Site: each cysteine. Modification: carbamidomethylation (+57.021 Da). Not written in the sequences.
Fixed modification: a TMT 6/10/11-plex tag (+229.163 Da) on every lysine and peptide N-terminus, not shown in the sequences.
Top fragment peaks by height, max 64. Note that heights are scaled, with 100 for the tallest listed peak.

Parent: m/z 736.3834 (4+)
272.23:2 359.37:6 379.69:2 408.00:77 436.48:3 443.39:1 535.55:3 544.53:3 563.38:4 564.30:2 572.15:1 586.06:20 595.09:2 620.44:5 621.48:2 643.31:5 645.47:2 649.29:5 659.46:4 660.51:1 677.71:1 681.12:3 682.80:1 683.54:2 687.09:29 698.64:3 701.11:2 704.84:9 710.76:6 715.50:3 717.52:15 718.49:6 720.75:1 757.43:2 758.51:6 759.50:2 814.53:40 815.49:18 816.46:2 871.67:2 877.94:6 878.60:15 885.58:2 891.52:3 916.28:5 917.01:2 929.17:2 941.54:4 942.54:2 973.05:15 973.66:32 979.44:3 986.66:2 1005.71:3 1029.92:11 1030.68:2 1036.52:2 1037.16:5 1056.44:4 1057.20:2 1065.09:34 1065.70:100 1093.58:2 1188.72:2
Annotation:
563.38 → y5
620.44 → y6 +G
717.52 → y7 +P
359.37 → y7^2
814.53 → y8 +P
408.00 → y8^2
704.84 → y14^2
877.94 → y17^2 +PYS
586.06 → y17^3
659.46 → b4
758.51 → b5 +V
986.66 → b7 +LD
916.28 → b15^2
973.05 → b16^2 +N
1029.92 → b17^2 +L
1065.09 → b18^2 +A
564.30 → y5 isotope
621.48 → y6 isotope
660.51 → b4 isotope
718.49 → y7 isotope
759.50 → b5 isotope
815.49 → y8 isotope
Peptide: PGFQVLDTTPYSHSANLAPPGPGHPR
How sure: 0.99
Precursor mass error: +0.2 ppm; Intensity explained: 52%; Cleavages seen: 12 of 25; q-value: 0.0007; Precursor neutral mass: 2941.504 Da; Stretches of unproven order: P1-Q4, L6-D7, P10-S12, H13-A15, P22-R26

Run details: The material is from Homo sapiens. Experimental condition: run type: fraction series; strain: Jurkat; material: cells; health: T-cell acute lymphoblastic leukemia cell line; time: 4 hours; tmt channels: vehicle (DMSO) x3, ALV1 1 µM, ALV2 1 µM; fraction: 16. Digestion: trypsin. Which instrument and fragmentation? Orbitrap Fusion Lumos and CID. Fragments were measured at unit resolution, so match them within 0.5 m/z.